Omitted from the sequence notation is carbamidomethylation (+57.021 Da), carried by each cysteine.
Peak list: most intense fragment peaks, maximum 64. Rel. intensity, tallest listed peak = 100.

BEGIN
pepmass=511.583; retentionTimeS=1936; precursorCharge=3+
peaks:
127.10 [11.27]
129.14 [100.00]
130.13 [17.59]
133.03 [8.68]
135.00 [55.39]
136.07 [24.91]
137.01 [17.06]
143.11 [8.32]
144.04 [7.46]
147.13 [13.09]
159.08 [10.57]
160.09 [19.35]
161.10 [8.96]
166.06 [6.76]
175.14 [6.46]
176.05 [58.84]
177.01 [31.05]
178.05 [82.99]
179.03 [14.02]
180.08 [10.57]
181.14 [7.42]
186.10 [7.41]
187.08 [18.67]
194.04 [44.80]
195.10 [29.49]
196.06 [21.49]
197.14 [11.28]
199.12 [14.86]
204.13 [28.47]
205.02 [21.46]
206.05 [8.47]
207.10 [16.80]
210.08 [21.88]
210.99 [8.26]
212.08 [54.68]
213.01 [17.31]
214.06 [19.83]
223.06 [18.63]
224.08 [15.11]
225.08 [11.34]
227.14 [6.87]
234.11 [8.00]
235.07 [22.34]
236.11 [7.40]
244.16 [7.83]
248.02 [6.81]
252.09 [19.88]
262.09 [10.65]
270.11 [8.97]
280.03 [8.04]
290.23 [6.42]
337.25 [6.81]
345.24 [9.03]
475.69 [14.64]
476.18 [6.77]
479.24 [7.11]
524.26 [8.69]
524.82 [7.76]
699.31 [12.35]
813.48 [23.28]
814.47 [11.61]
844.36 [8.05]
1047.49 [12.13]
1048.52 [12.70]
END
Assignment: GPASLGSEPHPSPGGSV
Reliability: 0.50
Close rivals: anything else - 0.50
Observed mass: 1531.727 Da
Fragment matches: a2 = 127.10 | y2-H2O = 187.08 | y3-H2O = 244.16 | y3 = 262.09 | b8 = 699.31

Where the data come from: Peptides were produced with trypsin as the protease. Fragmentation by HCD. Fragment m/z values are accurate only to about 0.5.